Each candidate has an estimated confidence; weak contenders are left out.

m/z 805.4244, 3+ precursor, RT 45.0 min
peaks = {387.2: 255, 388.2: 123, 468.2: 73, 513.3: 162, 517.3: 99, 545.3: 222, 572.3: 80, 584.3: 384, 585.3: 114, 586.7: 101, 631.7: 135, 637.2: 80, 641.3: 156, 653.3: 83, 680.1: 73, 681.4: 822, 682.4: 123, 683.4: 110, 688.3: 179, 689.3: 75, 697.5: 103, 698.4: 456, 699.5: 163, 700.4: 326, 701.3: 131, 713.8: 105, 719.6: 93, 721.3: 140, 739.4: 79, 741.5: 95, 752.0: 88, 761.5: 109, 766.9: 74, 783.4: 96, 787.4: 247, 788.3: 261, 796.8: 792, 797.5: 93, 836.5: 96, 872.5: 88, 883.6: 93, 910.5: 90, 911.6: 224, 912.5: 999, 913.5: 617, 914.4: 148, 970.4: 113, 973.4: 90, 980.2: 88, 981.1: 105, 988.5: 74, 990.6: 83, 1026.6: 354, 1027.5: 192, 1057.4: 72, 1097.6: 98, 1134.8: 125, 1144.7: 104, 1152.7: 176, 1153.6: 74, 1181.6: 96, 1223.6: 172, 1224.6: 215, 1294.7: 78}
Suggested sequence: DVNKHFGDLHVLQDVNLSVHK
Estimated probability: 99%
Modified residues: none | Calculated mass: 2413.2502 Da | Precursor error: +0.5 ppm | Intensity explained: 13% | Bonds covered: 7 of 20 | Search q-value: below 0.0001 | Observed mass: 2413.251 Da
Fragment ions: 1026.6 is b9, 911.6 is y8, 1027.5 is b9 M+1, 688.3 is b12(2+), 1152.7 is y10, 1134.8 is b20(2+), 697.5 is y6, 741.5 is b6, 1153.6 is y10 M+1

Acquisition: Sample organism: Cutibacterium granulosum DSM 20700. Digestion was done with trypsin. MS2 spectra: CID, acquired on Orbitrap Fusion Lumos. MS2 resolution: low (0.5 m/z tolerance).